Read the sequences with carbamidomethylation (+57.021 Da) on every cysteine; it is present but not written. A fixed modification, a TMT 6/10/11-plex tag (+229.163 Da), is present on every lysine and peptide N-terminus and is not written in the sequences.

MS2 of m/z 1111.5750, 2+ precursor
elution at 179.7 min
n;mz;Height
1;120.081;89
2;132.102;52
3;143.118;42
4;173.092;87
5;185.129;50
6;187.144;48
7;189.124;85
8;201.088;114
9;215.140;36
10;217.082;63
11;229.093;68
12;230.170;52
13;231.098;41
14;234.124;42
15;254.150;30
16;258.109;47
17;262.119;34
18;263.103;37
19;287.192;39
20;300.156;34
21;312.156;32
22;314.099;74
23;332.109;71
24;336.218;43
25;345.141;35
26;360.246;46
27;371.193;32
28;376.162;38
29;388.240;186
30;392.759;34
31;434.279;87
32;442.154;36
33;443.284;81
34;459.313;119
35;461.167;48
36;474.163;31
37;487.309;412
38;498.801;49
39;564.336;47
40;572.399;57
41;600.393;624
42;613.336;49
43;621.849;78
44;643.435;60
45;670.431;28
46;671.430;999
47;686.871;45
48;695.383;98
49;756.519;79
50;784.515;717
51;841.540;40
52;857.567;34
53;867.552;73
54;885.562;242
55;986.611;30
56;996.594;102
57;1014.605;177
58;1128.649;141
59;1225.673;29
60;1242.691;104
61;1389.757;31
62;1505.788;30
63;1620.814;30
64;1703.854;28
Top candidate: GTVLALTENNFDDTIAEGI
Match confidence: 0.99
Mods: only the fixed ones; Elemental formula: C94[13C]4H157N22[15N]O35; Monoisotopic mass: 2221.1317 Da; Precursor mass error: +1.7 ppm; Protein: Thioredoxin domain-containing protein 5 (TXNDC5, Q8NBS9); Position in protein: 322-340; Protein's organism: Homo sapiens; Cleavage: one end was not made by the enzyme; Order not fixed by the main ion series: D12-E17
Ions assigned: 120.081 immonium F, 132.102 y1, 173.092 int AE-CO, 185.129 int LA, 187.144 int LT-CO, 189.124 y2, 201.088 int AE, 215.140 int LT, 217.082 int DT, 229.093 int NN, 230.170 intact tag, 231.098 int TE, 234.124 int NF-CO, 258.109 int AEG, 262.119 int NF, 263.103 int FD, 287.192 b1, 300.156 y3-H2O, 314.099 int DDT-H2O, 332.109 int DDT, 345.141 int TEN, 360.246 a2, 371.193 y4-H2O, 376.162 int NNF, 388.240 b2, 459.313 a3, 487.309 b3, 572.399 a4, 600.393 b4, 643.435 a5, 671.430 b5, 756.519 a6, 784.515 b6, 857.567 a7, 867.552 b7-H2O, 885.562 b7, 986.611 a8, 996.594 b8-H2O, 1014.605 b8, 1128.649 b9, 1225.673 b10-NH3, 1242.691 b10, 1389.757 b11

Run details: Source organism: Homo sapiens. Sample conditions: material: lung tissue; clinical group: never-smoker lung adenocarcinoma without EGFR or ALK alteration; extract: tryptic peptides, high-pH reversed-phase fraction, global proteome; fraction: 4. Digestion was done with trypsin. Data were collected with HCD fragmentation on Q Exactive.